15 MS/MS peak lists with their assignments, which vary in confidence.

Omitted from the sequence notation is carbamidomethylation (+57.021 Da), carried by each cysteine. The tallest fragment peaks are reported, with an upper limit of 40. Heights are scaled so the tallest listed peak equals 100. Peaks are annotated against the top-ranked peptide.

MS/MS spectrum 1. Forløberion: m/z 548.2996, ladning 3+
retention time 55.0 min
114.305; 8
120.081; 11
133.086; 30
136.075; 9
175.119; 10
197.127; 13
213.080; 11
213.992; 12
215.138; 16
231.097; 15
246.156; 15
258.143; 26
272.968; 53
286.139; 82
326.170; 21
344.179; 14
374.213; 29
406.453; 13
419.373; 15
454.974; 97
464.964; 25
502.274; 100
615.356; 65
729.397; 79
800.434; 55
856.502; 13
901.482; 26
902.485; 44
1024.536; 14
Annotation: 175.119 is y1 | 246.156 is y2 | 374.213 is y3 | 502.274 is y4 | 615.356 is y5 | 729.397 is y6 | 800.434 is y7 | 901.482 is y8 | 286.139 is b3 | 258.143 is a3 | 197.127 is int(IT-H2O) | 215.138 is int(IT) | 902.485 is y8 isotope
Best match: DGIITQLTANLQQAR with an M+1 precursor
Certainty: 45%
Alternative assignments: DGIITQ[Deamidated]LTANLQQAR, probability 40%
Deamidation and a 13C precursor both add about 1 Da.
Neutral mass: 1641.877 Da (M+1 peak)

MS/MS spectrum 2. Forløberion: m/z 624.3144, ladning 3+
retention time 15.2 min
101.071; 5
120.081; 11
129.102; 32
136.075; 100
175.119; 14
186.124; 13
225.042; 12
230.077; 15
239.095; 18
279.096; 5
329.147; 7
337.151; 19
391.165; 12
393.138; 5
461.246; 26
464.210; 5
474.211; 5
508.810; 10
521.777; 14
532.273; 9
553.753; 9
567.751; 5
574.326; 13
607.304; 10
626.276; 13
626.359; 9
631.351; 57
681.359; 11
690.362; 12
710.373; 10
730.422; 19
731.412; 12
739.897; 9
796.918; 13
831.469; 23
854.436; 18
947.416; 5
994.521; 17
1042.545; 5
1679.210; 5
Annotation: 175.119 is y1 | 461.246 is y4 | 574.326 is y5 | 631.351 is y6 | 730.422 is y7 | 831.469 is y8 | 994.521 is y9 | 690.362 is y13++ | 739.897 is y14++ | 796.918 is y15++ | 854.436 is y16++ | 279.096 is b2 | 393.138 is b3 | 681.359 is y13-H2O++ | 186.124 is int(GK) | 230.077 is int(N[Deamidated]N) | 101.071 is imm. Q | 136.075 is imm. Y
Best match: YN[Deamidated]NVEAGKYTVGLGQTR
Certainty: 99%
Cleavages seen: 11 of 16
Neutral mass: 1869.921 Da

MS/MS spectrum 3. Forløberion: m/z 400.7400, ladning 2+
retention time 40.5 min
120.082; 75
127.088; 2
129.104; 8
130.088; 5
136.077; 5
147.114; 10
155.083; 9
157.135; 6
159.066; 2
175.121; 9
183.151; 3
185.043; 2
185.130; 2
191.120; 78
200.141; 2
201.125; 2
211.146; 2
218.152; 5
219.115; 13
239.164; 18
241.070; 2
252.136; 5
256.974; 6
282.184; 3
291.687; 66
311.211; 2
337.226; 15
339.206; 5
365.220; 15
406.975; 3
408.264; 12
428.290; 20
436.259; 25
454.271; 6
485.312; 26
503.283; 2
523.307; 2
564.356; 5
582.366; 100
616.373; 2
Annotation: 147.114 is y1 | 218.152 is y2 | 428.290 is y4 | 485.312 is y5 | 582.366 is y6 | 291.687 is y6++ | 365.220 is y7++ | 219.115 is b2 | 129.104 is y1-H2O | 130.088 is y1-NH3 | 200.141 is y2-H2O | 201.125 is y2-NH3 | 191.120 is a2 | 127.088 is int(PG-CO) | 155.083 is int(PG) | 157.135 is int(LA-CO) | 183.151 is int(PL-CO) | 185.130 is int(LA) | 211.146 is int(PL) | 252.136 is int(PGP) | 282.184 is int(PLA) | 339.206 is int(GPLA) | 436.259 is int(PGPLA) | 120.082 is imm. F
Best match: AFPGPLAK
Certainty: 99%
Cleavages seen: 6 of 7
Neutral mass: 799.465 Da

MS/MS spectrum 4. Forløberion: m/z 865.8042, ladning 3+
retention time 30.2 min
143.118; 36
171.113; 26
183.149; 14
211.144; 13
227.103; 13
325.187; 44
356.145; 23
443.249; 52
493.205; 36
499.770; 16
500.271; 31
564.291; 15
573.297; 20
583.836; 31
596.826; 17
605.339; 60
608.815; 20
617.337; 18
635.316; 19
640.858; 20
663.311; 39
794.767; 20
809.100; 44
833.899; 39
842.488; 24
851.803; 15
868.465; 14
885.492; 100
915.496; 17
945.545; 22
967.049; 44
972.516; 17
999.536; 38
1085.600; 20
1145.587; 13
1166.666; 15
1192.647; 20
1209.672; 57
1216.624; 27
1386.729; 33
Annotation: 171.113 is b2 | 972.516 is b9 | 1085.600 is b10 | 1386.729 is b13 | 143.118 is a2 | 325.187 is int(PLN)
Best match: VAPDEHPILLTEAPLNPKIN[Deamidated]REK
Certainty: 30%
Alternative assignments: VAPDEHPILLTEAPLN[Deamidated]PKINREK, probability 25%; VAPDEHPILLTEAPLNPKINREK with an M+1 precursor, probability 5%
Neutral mass: 2594.391 Da

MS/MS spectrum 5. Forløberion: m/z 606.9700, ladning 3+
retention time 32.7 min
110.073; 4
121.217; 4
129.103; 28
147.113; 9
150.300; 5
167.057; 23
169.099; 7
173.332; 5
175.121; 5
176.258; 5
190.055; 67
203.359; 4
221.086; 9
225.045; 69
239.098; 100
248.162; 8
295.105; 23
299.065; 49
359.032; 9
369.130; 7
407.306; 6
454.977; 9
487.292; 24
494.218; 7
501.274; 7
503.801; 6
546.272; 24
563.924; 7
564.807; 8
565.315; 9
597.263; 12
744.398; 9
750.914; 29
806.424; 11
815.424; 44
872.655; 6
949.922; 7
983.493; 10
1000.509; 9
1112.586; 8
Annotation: 147.113 is y1 | 248.162 is y2 | 487.292 is y5 | 744.398 is y7 | 1000.509 is y9 | 564.807 is y10++ | 750.914 is y14++ | 815.424 is y15++ | 190.055 is b1 | 129.103 is y1-H2O | 983.493 is y9-NH3 | 806.424 is y15-H2O++
Best match: [Acetyl]-M[Oxidation]ETSALKQQEQPAATK
Certainty: 90%
Cleavages seen: 8 of 15
Neutral mass: 1817.888 Da

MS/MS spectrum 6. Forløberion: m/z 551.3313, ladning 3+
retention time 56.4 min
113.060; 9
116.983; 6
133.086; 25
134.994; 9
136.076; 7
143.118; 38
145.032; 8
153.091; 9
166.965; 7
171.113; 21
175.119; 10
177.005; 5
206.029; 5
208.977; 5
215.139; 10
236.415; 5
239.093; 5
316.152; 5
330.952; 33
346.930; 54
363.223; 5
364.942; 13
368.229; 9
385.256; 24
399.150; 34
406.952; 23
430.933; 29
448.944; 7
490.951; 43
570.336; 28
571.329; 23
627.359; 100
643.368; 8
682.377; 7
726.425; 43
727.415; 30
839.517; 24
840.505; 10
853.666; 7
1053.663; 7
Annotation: 175.119 is y1 | 385.256 is y3 | 570.336 is y5 | 627.359 is y6 | 726.425 is y7 | 839.517 is y8 | 171.113 is b2 | 368.229 is y3-NH3 | 682.377 is b7-H2O | 143.118 is a2 | 215.139 is int(LT) | 316.152 is int(TDV)
Best match: GILTDVTLLVGGQPLR
Certainty: 90%
Cleavages seen: 7 of 15
Neutral mass: 1650.972 Da

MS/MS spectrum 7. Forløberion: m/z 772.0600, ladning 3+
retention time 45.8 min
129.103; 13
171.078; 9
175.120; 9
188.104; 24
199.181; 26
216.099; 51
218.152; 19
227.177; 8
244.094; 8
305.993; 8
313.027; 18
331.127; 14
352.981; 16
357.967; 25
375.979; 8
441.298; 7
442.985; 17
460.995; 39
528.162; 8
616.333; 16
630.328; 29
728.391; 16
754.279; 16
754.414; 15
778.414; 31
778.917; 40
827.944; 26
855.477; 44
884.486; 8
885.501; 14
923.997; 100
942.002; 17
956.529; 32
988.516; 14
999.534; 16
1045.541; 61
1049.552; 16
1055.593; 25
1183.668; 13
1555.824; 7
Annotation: 218.152 is y2 | 630.328 is y5 | 855.477 is y7 | 956.529 is y8 | 1055.593 is y9 | 1183.668 is y10 | 1555.824 is y14 | 778.414 is y14++ | 827.944 is y15++ | 884.486 is y16++ | 942.002 is y17++ | 999.534 is y18++ | 216.099 is b2 | 129.103 is y1-H2O | 188.104 is a2 | 778.917 is y14++ isotope
Best match: NTTN[Deamidated]DLVTAEAQVTPKPWEAK
Certainty: 90%
Cleavages seen: 12 of 20
Neutral mass: 2313.158 Da

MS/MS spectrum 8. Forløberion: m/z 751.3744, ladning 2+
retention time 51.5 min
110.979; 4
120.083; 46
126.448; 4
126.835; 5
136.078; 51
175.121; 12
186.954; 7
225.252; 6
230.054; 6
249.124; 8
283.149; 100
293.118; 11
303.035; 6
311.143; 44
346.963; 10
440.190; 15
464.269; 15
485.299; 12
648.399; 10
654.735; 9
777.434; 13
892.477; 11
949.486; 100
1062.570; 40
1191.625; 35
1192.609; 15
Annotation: 175.121 is y1 | 464.269 is y4 | 648.399 is y6 | 777.434 is y7 | 949.486 is y9 | 1062.570 is y10 | 1191.625 is y11 | 311.143 is b2 | 440.190 is b3 | 283.149 is a2 | 293.118 is int(YQ[Deamidated]) | 120.083 is imm. F | 136.078 is imm. Y
Best match: FYQ[Deamidated]LGDEALAAFR
Certainty: 99%
Cleavages seen: 7 of 12
Neutral mass: 1500.734 Da

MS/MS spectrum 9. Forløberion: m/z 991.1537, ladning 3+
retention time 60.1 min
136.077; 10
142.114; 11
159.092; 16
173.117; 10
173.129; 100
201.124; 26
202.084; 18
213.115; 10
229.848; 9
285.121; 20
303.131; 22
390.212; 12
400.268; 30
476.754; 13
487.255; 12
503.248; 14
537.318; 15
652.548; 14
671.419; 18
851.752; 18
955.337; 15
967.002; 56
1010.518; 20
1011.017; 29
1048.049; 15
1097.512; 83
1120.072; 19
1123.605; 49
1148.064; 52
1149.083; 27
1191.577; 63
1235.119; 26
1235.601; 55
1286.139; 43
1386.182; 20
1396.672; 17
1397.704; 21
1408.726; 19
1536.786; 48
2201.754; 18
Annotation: 400.268 is y3 | 671.419 is y6 | 1123.605 is y10 | 1536.786 is y14 | 967.002 is y17++ | 1010.518 is y18++ | 1148.064 is y21++ | 1191.577 is y22++ | 1235.119 is y23++ | 1386.182 is y26++ | 201.124 is b2 | 503.248 is b5 | 173.129 is a2 | 202.084 is int(SN) | 285.121 is int(SNT-H2O) | 303.131 is int(SNT) | 159.092 is imm. W | 1011.017 is y18++ isotope
Best match: SISNTSSGSMSPLWEGNLSSMFGTLPRK
Certainty: 90%
Cleavages seen: 10 of 27
Neutral mass: 2970.439 Da

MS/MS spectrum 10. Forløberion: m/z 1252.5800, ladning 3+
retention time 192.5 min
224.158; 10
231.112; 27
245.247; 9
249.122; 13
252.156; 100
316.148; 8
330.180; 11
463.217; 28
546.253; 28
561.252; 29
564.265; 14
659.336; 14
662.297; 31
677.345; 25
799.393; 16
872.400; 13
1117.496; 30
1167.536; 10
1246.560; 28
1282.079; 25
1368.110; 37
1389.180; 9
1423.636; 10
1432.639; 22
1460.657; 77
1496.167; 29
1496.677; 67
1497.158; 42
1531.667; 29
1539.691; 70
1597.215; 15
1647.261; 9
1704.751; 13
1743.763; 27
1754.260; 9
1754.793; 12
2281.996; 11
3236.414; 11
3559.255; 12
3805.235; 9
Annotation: 561.252 is y5 | 662.297 is y6 | 1460.657 is y13 | 1743.763 is y16 | 872.400 is y16++ | 1117.496 is y20++ | 1282.079 is y23++ | 1368.110 is y25++ | 1496.167 is y28++ | 1539.691 is y29++ | 249.122 is b2 | 463.217 is b4 | 564.265 is b5 | 677.345 is b6 | 1423.636 is y26-NH3++ | 231.112 is b2-H2O | 330.180 is b3-H2O | 546.253 is b5-H2O | 659.336 is b6-H2O | 1246.560 is parent-NH3+++ | 316.148 is int(TVD) | 1496.677 is y28++ isotope
Best match: FTVDTISAGQGDVMVFVEDPEGNKEEAQVTPDSDK with an M+1 precursor
Certainty: 70%
Alternative assignments: FTVDTISAGQ[Deamidated]GDVMVFVEDPEGNKEEAQVTPDSDK, probability 20%
Deamidation and a 13C precursor both add about 1 Da.
Neutral mass: 3754.718 Da (M+1 peak)

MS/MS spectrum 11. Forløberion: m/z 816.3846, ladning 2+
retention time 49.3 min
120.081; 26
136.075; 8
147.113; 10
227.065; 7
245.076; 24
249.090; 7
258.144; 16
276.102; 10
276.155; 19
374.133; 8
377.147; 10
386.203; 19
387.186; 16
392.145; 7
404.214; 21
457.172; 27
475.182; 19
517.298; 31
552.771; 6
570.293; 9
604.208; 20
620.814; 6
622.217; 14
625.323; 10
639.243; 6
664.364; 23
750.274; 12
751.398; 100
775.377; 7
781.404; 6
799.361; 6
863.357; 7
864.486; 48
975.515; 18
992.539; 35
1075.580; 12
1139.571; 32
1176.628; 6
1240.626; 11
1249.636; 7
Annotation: 147.113 is y1 | 276.155 is y2 | 404.214 is y3 | 517.298 is y4 | 664.364 is y5 | 751.398 is y6 | 864.486 is y7 | 992.539 is y8 | 1139.571 is y9 | 570.293 is y9++ | 1240.626 is y10 | 620.814 is y10++ | 245.076 is b2 | 392.145 is b3 | 258.144 is y2-H2O | 386.203 is y3-H2O | 387.186 is y3-NH3 | 975.515 is y8-NH3 | 1075.580 is y9-CH4SO | 1176.628 is y10-CH4SO | 227.065 is b2-H2O | 374.133 is b3-H2O | 475.182 is b4-H2O | 622.217 is b5-H2O | 750.274 is b6-H2O | 863.357 is b7-H2O | 249.090 is int(TM[Oxidation]) | 276.102 is int(M[Oxidation]Q) | 377.147 is int(TM[Oxidation]Q) | 120.081 is imm. F
Best match: EDFTM[Oxidation]QISFLQEK
Certainty: 99%
Cleavages seen: 11 of 12
Neutral mass: 1630.755 Da

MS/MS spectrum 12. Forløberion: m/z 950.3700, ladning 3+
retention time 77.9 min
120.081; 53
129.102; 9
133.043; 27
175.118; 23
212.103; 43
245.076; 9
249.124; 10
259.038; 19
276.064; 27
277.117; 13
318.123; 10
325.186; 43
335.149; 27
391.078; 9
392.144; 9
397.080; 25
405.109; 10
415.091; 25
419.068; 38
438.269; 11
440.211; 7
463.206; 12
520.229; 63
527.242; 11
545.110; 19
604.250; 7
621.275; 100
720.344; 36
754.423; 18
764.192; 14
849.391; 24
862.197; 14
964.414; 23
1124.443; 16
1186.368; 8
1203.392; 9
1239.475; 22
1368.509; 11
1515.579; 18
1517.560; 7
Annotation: 175.118 is y1 | 335.149 is y2 | 463.206 is y3 | 520.229 is y4 | 621.275 is y5 | 720.344 is y6 | 849.391 is y7 | 964.414 is y8 | 1124.443 is y9 | 1239.475 is y10 | 1368.509 is y11 | 1515.579 is y12 | 276.064 is b2 | 318.123 is y2-NH3 | 604.250 is y5-NH3 | 764.192 is b7-NH3 | 1203.392 is b11-NH3 | 133.043 is a1 | 212.103 is int(PN) | 245.076 is int(ED) | 249.124 is int(FE-CO) | 277.117 is int(FE) | 325.186 is int(PNL) | 392.144 is int(FED) | 405.109 is int(EDC) | 438.269 is int(PNLI) | 440.211 is int(DPNL) | 120.081 is imm. F
Best match: CDCSGNSDPNLIFEDCDEVTGQCR with an M+1 precursor
Certainty: 90%
Cleavages seen: 13 of 23
Neutral mass: 2848.088 Da (M+1 peak)

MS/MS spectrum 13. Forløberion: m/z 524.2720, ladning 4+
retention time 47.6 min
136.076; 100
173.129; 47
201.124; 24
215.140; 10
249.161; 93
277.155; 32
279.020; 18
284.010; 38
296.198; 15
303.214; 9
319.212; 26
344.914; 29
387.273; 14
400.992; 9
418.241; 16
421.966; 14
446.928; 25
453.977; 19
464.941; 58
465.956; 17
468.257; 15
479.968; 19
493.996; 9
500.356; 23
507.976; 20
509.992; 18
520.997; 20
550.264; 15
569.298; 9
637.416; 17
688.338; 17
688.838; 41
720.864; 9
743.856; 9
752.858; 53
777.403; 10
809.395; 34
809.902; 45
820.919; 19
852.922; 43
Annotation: 303.214 is y2 | 418.241 is y3 | 688.338 is y11++ | 752.858 is y12++ | 809.395 is y13++ | 852.922 is y14++ | 277.155 is b2 | 720.864 is y12-CH4SO++ | 743.856 is y12-H2O++ | 777.403 is y13-CH4SO++ | 820.919 is y14-CH4SO++ | 249.161 is a2 | 136.076 is imm. Y | 809.902 is y13++ isotope
Best match: YLLSLEEERPALM[Oxidation]DDRK
Certainty: 90%
Cleavages seen: 7 of 16
Neutral mass: 2093.059 Da

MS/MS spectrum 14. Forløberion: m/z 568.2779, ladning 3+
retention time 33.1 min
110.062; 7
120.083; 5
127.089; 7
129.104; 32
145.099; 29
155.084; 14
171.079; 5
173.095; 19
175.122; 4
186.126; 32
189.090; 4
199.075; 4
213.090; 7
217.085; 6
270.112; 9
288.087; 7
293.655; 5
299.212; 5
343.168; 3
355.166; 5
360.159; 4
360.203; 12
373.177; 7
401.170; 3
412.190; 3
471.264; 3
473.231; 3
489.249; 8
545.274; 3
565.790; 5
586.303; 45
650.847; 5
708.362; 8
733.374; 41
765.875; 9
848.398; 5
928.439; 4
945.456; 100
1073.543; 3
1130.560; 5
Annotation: 175.122 is y1 | 360.203 is y3 | 489.249 is y4 | 586.303 is y5 | 293.655 is y5++ | 733.374 is y6 | 848.398 is y7 | 945.456 is y8 | 473.231 is y8++ | 1073.543 is y9 | 565.790 is y10++ | 650.847 is y12++ | 708.362 is y13++ | 765.875 is y14++ | 173.095 is b2 | 928.439 is y8-NH3 | 155.084 is b2-H2O | 270.112 is b3-H2O | 145.099 is a2 | 186.126 is int(GK) | 189.090 is int(TD-CO) | 199.075 is int(TD-H2O) | 213.090 is int(PD) | 217.085 is int(TD) | 288.087 is int(DN[Deamidated]G) | 299.212 is int(LGK) | 343.168 is int(N[Deamidated]GLG) | 360.159 is int(PDF) | 401.170 is int(DN[Deamidated]GL) | 412.190 is int(PEAN) | 120.083 is imm. F
Best match: ATDN[Deamidated]GLGKPDFPEANR
Certainty: 99%
Cleavages seen: 12 of 15
Neutral mass: 1701.812 Da

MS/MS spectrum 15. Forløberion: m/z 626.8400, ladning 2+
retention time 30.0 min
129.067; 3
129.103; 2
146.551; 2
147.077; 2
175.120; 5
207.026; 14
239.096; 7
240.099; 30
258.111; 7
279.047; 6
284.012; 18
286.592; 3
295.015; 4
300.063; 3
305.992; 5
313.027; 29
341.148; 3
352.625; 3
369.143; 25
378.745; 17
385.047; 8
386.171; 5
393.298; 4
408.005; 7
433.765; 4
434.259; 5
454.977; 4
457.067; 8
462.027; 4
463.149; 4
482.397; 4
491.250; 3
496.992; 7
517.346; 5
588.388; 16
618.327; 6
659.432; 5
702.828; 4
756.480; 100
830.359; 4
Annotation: 175.120 is y1 | 517.346 is y4 | 588.388 is y5 | 659.432 is y6 | 756.480 is y7 | 378.745 is y7++ | 240.099 is b2 | 369.143 is b3 | 433.765 is y8-H2O++ | 434.259 is y8-NH3++ | 341.148 is a3 | 618.327 is parent-NH3++ | 258.111 is int(QE) | 386.171 is int(QEQ)
Best match: [Gln->pyro-Glu]-QQEQPAATKIR
Certainty: 99%
Cleavages seen: 7 of 10
Neutral mass: 1251.665 Da

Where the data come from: This sample is of Homo sapiens origin. Digest: trypsin. Method used for fragmentation: HCD.